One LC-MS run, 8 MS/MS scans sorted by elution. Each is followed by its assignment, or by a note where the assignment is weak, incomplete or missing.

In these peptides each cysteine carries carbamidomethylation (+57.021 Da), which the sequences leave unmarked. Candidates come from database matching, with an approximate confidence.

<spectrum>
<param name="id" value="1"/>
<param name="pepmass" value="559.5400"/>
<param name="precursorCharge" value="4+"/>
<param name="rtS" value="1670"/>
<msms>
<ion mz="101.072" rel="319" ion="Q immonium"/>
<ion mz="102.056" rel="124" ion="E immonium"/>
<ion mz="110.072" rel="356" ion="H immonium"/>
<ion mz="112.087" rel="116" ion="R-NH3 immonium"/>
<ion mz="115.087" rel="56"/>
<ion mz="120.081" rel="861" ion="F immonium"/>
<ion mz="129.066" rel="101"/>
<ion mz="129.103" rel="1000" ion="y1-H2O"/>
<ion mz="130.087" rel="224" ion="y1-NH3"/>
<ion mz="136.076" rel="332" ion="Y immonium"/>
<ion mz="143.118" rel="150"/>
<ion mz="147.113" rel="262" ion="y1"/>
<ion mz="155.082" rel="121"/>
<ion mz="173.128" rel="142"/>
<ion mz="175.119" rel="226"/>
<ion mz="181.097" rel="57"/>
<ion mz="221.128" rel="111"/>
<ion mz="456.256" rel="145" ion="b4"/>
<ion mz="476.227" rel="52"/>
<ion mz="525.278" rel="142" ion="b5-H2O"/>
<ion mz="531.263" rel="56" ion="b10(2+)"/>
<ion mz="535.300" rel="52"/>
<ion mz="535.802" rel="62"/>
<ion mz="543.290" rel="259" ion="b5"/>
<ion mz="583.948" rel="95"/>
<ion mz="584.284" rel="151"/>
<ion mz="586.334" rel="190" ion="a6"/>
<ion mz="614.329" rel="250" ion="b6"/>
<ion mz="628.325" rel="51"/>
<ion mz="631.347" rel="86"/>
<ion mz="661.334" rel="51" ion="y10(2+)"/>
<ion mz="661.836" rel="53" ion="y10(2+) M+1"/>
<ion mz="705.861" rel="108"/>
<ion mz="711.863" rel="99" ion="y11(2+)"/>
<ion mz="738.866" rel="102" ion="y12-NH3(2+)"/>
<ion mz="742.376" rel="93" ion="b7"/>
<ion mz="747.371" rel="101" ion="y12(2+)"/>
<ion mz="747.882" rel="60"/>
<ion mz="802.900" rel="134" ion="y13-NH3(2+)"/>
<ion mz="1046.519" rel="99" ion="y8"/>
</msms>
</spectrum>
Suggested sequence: GRLESAQATFQAHRDKYEK
Chance of being right: 0.99
Modified residues: none
Molecular formula: C96H151N31O31
Calculated mass: 2234.1192 Da
Mass error: +5.2 ppm
Residues the ladder does not order: G1-E4, A12-E18

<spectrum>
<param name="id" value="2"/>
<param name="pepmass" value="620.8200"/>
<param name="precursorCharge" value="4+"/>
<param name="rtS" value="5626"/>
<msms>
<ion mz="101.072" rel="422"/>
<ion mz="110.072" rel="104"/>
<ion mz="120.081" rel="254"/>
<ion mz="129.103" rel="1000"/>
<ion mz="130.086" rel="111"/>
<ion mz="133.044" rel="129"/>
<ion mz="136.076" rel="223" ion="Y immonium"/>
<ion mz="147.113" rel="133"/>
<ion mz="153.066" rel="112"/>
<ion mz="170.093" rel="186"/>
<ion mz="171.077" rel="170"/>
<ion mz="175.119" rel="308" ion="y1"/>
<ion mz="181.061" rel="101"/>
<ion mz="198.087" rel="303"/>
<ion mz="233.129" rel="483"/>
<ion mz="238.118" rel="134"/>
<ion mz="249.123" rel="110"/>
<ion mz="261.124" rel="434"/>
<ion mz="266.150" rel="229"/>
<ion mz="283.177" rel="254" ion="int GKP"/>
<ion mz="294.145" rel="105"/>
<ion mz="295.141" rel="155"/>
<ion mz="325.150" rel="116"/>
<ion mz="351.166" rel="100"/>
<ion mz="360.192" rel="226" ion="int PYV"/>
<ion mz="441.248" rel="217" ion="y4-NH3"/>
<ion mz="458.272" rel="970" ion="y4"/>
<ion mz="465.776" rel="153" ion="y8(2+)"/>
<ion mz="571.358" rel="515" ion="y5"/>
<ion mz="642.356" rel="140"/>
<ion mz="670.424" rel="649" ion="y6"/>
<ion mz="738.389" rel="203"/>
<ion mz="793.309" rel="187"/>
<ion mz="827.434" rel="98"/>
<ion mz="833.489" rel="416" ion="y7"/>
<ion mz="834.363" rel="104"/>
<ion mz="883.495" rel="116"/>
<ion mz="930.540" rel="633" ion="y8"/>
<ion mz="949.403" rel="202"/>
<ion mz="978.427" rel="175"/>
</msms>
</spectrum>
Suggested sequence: [Carbamyl]-M[Oxidation]NLGVGAYRDDNGKPYVLPSVR
Chance of being right: 0.90
Modified residues: carbamylation on the N-terminus and oxidation on M1
Molecular formula: C107H170N32O34S
Calculated mass: 2479.2278 Da
Mass error: +9.3 ppm
Residues the ladder does not order: M1-K14, P19-V21

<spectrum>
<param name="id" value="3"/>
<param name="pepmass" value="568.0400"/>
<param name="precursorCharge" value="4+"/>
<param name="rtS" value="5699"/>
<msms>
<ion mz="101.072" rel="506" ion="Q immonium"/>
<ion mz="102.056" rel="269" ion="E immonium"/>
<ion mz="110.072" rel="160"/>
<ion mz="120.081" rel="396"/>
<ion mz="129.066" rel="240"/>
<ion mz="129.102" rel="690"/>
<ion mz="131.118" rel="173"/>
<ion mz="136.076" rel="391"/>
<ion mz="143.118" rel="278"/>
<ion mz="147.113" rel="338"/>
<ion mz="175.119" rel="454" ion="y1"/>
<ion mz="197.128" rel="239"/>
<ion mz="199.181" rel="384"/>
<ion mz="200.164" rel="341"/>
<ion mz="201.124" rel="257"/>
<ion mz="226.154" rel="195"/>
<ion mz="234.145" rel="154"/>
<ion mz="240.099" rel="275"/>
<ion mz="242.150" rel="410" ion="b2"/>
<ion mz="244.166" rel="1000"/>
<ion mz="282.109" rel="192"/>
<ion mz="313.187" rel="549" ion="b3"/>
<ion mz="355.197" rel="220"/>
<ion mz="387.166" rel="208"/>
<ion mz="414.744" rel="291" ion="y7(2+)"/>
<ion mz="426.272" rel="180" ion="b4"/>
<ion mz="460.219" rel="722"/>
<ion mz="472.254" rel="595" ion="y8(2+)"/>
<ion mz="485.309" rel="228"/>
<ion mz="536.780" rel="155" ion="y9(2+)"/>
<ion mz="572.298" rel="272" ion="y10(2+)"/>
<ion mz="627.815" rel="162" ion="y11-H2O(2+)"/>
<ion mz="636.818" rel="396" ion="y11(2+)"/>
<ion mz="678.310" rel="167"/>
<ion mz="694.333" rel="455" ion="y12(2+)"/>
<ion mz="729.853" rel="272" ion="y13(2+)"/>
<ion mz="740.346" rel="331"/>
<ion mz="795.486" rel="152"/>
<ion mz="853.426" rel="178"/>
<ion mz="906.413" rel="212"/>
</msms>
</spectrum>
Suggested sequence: IQALQQQADEAEDRAQGLQR selected as M+1
Chance of being right: 0.90
Modified residues: none
Molecular formula: C92H154N32O35
Calculated mass: 2267.1254 Da
Residues the ladder does not order: I1-Q2, R14-Q19

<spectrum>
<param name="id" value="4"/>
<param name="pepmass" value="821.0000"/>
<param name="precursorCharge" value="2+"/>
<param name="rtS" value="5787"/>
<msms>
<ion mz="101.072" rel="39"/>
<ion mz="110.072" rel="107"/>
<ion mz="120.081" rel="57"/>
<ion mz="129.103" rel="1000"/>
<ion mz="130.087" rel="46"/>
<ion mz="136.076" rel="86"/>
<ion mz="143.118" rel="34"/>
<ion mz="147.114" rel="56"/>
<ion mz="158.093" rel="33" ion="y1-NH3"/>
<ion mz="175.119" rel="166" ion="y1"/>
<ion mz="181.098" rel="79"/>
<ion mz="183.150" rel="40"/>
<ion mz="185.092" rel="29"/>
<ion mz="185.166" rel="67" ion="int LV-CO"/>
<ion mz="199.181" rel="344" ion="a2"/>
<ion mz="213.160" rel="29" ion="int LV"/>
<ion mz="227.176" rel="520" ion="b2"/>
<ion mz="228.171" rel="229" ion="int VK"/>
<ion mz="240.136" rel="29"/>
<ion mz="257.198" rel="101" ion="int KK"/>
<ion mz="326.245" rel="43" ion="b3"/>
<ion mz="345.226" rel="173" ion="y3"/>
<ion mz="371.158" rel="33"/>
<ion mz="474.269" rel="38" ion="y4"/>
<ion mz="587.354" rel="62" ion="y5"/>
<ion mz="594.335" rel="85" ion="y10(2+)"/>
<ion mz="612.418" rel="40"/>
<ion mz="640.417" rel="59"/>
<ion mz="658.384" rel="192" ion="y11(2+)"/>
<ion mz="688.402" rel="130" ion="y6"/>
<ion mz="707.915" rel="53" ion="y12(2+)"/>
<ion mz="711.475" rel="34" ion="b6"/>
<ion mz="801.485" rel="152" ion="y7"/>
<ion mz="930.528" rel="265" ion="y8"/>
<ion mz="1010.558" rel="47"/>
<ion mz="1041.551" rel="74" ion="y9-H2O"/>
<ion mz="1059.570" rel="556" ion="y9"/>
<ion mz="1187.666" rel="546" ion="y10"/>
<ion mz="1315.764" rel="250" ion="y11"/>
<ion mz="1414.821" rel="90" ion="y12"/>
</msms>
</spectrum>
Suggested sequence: ILVKKEELTLEGIR
Chance of being right: 0.99
Modified residues: none
Molecular formula: C74H133N19O22
Calculated mass: 1639.9873 Da
Mass error: -1.1 ppm
Residues the ladder does not order: G12-I13

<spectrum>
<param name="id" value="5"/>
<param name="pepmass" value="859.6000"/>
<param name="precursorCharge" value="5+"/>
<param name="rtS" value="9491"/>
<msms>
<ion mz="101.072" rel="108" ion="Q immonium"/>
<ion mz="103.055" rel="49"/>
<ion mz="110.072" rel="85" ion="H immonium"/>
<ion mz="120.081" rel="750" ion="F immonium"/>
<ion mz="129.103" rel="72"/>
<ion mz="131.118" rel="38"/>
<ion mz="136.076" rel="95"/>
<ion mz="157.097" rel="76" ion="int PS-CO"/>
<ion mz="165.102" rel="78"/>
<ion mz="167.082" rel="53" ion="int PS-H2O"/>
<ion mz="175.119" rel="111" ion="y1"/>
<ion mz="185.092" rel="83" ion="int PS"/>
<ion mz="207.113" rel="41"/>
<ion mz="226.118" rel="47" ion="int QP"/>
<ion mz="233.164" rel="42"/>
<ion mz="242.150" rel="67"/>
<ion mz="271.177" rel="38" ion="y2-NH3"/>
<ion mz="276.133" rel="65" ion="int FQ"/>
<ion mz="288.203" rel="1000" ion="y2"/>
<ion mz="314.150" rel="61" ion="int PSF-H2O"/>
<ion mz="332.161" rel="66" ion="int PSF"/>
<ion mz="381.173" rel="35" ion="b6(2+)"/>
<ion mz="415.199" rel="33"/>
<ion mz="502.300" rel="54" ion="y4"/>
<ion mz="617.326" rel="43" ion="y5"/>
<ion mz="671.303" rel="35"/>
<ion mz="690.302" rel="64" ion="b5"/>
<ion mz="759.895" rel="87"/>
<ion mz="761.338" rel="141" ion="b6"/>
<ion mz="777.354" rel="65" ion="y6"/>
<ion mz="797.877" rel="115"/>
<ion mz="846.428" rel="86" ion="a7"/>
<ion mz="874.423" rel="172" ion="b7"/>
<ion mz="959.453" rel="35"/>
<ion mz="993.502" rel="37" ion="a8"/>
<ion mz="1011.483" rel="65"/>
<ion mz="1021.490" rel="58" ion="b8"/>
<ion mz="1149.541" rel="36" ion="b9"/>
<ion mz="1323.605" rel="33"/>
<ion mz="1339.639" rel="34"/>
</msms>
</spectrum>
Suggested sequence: FRCPEALFQPSFLGMESCGIHETTFNSIMKCDVDIR selected as M+1
Chance of being right: 0.85
Modified residues: only the fixed ones
Molecular formula: C186H286N50O57S5
Calculated mass: 4291.9621 Da
Residues the ladder does not order: F1-E5, P10-K30, V33-D34

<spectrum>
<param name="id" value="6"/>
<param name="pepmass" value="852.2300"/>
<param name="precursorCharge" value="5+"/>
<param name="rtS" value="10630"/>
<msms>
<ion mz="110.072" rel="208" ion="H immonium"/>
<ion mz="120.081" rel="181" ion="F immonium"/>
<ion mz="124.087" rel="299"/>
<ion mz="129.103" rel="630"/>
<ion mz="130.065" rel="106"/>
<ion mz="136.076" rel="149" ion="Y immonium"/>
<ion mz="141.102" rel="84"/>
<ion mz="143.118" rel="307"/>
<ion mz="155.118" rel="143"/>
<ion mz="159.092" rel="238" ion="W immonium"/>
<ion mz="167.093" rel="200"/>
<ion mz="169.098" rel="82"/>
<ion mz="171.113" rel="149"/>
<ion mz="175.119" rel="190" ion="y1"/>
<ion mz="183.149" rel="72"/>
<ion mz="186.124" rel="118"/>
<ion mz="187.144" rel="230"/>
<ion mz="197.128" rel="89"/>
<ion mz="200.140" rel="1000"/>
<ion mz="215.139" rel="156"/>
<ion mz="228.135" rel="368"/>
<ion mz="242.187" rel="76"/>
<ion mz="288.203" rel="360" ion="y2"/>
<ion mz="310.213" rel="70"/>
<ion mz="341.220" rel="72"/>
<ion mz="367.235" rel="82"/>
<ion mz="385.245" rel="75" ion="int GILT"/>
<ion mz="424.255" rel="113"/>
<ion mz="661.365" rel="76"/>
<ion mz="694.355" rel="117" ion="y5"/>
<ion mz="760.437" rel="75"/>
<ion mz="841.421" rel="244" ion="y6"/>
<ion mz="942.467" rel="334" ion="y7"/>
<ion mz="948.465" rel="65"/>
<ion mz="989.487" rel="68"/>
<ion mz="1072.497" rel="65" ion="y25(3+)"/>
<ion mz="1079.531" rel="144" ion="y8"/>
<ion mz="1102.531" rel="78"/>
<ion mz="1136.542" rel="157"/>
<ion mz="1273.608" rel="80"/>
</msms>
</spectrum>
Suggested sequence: RGILTLKYPMEHGIITNWDDMEKIWHHTFYNELR
Chance of being right: 0.60

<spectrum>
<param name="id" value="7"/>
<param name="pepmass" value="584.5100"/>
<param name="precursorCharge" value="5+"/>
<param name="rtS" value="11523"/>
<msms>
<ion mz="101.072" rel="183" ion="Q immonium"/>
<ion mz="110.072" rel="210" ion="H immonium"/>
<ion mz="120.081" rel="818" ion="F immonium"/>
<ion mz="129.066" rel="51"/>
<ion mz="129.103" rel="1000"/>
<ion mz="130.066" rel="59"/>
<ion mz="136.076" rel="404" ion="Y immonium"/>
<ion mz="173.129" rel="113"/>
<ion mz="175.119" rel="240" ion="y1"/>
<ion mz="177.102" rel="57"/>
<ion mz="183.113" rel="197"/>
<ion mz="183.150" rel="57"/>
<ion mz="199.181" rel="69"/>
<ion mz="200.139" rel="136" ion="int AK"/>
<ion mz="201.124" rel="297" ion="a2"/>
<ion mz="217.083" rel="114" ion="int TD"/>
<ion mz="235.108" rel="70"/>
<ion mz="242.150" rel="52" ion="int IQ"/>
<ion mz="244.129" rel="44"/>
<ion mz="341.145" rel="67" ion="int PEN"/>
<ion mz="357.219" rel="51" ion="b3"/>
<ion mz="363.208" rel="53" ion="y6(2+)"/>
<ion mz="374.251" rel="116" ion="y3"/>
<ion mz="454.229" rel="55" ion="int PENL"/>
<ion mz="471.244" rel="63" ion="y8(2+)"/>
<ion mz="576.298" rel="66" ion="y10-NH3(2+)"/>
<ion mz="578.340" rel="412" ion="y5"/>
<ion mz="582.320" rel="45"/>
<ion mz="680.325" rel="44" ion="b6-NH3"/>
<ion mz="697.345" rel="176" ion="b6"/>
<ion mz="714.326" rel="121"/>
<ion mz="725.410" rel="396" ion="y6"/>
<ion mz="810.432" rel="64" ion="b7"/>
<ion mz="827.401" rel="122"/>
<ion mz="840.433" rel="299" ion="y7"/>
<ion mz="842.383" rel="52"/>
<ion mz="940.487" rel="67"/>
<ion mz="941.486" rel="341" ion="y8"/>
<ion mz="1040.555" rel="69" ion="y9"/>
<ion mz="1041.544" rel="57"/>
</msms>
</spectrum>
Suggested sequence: DLKPENLLIDHQGYIQVTDFGFAKR selected as M+1
Chance of being right: 0.90
Modified residues: none
Molecular formula: C133H205N35O39
Calculated mass: 2916.5134 Da
Residues the ladder does not order: D1-K3, P4-N6, L8-Q16, G21-F22, A23-K24

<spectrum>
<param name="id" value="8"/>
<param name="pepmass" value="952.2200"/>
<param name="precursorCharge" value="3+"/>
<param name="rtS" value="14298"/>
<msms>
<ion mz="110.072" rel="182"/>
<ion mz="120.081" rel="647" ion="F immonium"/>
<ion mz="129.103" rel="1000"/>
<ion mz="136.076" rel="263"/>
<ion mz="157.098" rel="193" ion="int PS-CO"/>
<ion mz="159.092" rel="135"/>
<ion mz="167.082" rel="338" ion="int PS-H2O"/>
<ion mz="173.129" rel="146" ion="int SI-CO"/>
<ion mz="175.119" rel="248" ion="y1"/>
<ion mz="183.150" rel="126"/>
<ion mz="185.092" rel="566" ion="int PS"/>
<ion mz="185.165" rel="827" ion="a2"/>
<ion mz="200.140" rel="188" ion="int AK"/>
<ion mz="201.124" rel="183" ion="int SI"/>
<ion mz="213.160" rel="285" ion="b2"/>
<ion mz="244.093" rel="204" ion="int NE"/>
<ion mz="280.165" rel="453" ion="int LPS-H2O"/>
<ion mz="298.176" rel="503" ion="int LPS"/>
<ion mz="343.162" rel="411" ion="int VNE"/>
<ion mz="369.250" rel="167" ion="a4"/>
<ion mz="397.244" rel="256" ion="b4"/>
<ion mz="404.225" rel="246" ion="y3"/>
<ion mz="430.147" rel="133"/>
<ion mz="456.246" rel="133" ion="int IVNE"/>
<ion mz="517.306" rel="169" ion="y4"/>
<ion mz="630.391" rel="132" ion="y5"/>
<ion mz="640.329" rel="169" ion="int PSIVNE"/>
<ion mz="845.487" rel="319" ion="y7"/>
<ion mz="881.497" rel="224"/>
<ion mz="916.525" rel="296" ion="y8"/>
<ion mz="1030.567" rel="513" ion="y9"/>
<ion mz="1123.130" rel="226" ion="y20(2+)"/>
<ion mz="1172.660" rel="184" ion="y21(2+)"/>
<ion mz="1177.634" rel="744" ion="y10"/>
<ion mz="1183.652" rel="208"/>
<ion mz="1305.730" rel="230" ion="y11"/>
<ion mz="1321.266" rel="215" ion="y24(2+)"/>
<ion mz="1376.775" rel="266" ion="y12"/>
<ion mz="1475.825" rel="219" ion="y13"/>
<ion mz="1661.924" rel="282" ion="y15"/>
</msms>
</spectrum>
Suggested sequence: VLPSIVNEVLKSVVAKFNASQLITQR selected as M+1
Chance of being right: 0.90
Modified residues: none
Molecular formula: C129H221N35O37
Calculated mass: 2852.6488 Da
Residues the ladder does not order: V1-L2, P3-S4, N7-K11, S12-V13, S20-Q21, T24-Q25

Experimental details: Derived from Homo sapiens. The sample: material: peripheral blood mononuclear cells; treatment: untreated control; extract: cytoplasmic proteins; method: LC-MS/MS, Q Exactive. The protease used was trypsin. Dissociation method: HCD.